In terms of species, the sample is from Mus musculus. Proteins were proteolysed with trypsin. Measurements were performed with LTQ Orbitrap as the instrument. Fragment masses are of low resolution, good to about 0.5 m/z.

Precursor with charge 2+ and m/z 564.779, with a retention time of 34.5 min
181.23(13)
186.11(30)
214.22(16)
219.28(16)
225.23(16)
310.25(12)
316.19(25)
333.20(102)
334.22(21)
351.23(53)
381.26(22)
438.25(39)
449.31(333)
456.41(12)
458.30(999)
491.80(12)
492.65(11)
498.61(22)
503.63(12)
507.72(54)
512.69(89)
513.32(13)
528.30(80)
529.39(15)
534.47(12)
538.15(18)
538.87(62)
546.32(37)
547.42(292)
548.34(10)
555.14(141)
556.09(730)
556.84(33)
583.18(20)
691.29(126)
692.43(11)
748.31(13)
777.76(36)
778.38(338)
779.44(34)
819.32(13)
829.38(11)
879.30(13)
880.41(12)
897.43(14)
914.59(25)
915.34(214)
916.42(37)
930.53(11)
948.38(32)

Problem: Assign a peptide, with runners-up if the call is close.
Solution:
1. NVHSYFAER[Label:13C(6)], probability 0.99

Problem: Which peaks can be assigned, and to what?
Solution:
* 186.11 = a2
* 333.20 = b3-H2O
* 351.23 = b3
* 381.26 = y3
* 438.25 = b4
* 449.31 = y7-H2O 2+
* 458.30 = y7 2+
* 507.72 = y8 2+
* 528.30 = y4
* 529.39 = y4 iso1
* 556.09 = p-H2O 2+
* 691.29 = y5
* 692.43 = y5 iso1
* 778.38 = y6
* 779.44 = y6 iso1
* 915.34 = y7
* 916.42 = y7 iso1
* 948.38 = b8